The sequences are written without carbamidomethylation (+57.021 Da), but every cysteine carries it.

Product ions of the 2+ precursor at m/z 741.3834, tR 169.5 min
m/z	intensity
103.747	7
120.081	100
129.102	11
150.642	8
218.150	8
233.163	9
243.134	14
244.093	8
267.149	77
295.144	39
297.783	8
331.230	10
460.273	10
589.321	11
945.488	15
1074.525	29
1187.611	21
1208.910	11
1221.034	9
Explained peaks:
| m/z | ion |
|---|---|
| 218.150 | y2 |
| 331.230 | y3 |
| 460.273 | y4 |
| 589.321 | y5 |
| 945.488 | y8 |
| 1074.525 | y9 |
| 1187.611 | y10 |
| 295.144 | b2 |
| 129.102 | y1-H2O |
| 267.149 | a2 |
| 243.134 | internal IE |
| 244.093 | internal EN |
| 120.081 | Imm-F |
Plausible peptides:
- FFIENEIEELAK - high, 99%
Calculated monoisotopic mass: 1480.7450 Da
Mass error: +4.9 ppm
Explained intensity: 87%
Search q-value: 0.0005
Protein match: Ferredoxin--nitrite reductase, chloroplastic (Nii1, Q8LSZ5)
Protein positions: 106-117
Taxon: Physcomitrium patens
Neutral mass: 1480.752 Da
Residues the ladder does not order: N5-I7, A11-K12

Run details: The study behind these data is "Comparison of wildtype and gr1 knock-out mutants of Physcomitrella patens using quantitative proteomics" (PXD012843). Sample: Physcomitrium patens. Sample details: material: protonema; treatment: low light; mixed genotypes: wild type background (plastid roGFP2 sensor line) and gr1 knockout. Enzymatic digestion was performed using trypsin. MS/MS on Q Exactive, fragmentation by HCD.